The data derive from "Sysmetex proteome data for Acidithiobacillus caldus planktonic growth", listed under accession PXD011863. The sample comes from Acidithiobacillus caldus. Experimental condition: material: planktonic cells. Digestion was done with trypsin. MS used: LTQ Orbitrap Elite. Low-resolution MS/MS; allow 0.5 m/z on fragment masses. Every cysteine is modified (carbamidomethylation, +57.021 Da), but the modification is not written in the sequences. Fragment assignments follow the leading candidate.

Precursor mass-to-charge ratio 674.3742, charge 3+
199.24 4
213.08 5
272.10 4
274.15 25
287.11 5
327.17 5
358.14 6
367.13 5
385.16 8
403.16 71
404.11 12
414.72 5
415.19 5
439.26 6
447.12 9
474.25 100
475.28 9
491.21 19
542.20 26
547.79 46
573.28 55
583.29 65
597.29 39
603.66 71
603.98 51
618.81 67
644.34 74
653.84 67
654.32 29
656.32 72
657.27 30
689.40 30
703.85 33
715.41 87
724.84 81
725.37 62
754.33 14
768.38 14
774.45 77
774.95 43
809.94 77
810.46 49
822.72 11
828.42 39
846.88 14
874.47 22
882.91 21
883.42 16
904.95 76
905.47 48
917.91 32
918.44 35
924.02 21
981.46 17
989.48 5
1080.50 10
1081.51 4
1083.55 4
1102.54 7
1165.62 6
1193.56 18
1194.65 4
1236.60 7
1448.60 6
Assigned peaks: 213.08 [b2]; 274.15 [y2]; 287.11 [y5++]; 358.14 [y7++]; 385.16 [y3-H2O]; 403.16 [y3]; 404.11 [y3 isotope]; 415.19 [y8++]; 439.26 [b4]; 474.25 [y4]; 475.28 [y4 isotope]; 573.28 [y5]; 597.29 [b10++]; 644.34 [y6]; 653.84 [b11++]; 689.40 [b12++]; 715.41 [y7]; 724.84 [b13++]; 754.33 [b6]; 774.45 [b14++]; 809.94 [b15++]; 828.42 [y8]; 874.47 [b16++]; 904.95 [y16++]; 924.02 [b17++]; 1080.50 [b9]; 1081.51 [b9 isotope]; 1165.62 [a10]; 1193.56 [b10]; 1194.65 [b10 isotope]; 1448.60 [b13]
Best hit: LVPEWEPTQILAAVAEVR
Confidence: 0.99
Competing matches: none
Precursor mass error: +0.7 ppm | Bond coverage: 12 of 17 | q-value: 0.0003 | From protein: Uncharacterized protein (BAE27_15790, A0A1E7YXA0) | Protein's organism: Acidithiobacillus caldus | Neutral mass: 2020.101 Da | Order not shown by the fragments: L1-V2, P3-E4, W5-E6, P7-Q9